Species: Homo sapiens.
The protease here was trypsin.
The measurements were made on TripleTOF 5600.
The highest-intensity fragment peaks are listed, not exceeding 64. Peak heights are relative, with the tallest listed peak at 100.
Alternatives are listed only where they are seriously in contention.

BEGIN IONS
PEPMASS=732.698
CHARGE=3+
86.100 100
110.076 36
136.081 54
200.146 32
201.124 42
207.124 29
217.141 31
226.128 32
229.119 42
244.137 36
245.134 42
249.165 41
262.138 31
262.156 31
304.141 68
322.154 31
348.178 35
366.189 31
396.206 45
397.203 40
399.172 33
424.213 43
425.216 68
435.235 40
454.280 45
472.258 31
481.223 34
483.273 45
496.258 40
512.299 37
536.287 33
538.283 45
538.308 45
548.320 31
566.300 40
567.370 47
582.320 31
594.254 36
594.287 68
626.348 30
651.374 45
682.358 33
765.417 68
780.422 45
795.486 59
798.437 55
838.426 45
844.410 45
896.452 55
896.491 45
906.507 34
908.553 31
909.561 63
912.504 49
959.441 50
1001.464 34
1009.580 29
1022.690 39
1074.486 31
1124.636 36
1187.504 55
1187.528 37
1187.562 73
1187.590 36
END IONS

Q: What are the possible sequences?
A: LDDIHPFYADLMNILYDK
How sure: 99%

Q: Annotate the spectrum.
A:
* 201.124 = a_2
* 229.119 = b_2
* 262.138 = y_2
* 472.258 = internal-LMNI
* 496.258 = y_8-H2O^2
* 538.283 = y_4
* 594.254 = internal-PFYAD
* 594.287 = b_5
* 651.374 = y_5
* 765.417 = y_6
* 838.426 = b_7
* 896.452 = y_7
* 959.441 = b_16-NH3^2
* 1001.464 = b_8
* 1187.528 = b_10

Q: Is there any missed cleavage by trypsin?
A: Zero missed sites.